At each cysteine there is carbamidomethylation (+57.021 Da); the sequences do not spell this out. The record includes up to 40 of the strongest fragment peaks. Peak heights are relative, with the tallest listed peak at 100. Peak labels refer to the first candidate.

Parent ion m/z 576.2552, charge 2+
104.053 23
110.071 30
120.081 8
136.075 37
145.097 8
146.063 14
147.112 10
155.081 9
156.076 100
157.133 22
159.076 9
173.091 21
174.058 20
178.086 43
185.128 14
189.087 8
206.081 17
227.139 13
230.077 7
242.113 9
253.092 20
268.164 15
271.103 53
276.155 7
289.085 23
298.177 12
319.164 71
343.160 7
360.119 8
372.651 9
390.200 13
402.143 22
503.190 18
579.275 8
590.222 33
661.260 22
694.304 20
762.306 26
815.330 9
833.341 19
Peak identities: M immonium 104.053, H immonium 110.071, Y immonium 136.075, internal-AT-CO 145.097, internal-AT-H2O 155.081, y1 156.076, internal-LA-CO 157.133, internal-AS 159.076, internal-AT 173.091, a1 178.086, internal-LA 185.128, internal-ST 189.087, b1 206.081, y2-H2O 253.092, y2 271.103, b2 319.164, y7-H2O^2 372.651, b3 390.200, y3 402.143, y4 503.190, y5 590.222, y6 661.260, y7 762.306, y8-H2O 815.330, y8 833.341
Candidate: (ac)-YLATASTMDH
Confidence: 0.99
Not ruled out: nothing close
Monoisotopic mass: 1150.4965 Da
Error: -0.5 ppm
Intensity explained: 78%
Protein's organism: Homo sapiens
Order taken from the database: none

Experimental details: The sample originates from Homo sapiens. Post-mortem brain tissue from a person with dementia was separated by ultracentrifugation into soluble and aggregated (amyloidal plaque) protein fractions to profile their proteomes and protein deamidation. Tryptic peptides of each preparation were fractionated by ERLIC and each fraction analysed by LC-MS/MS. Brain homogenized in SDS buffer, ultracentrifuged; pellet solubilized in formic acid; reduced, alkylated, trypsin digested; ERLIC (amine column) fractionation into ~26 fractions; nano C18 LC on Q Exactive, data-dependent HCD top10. The sample: run type: fraction series; material: post-mortem brain tissue; clinical group: dementia; fraction: ERLIC fraction 11. How were the ions fragmented? By HCD.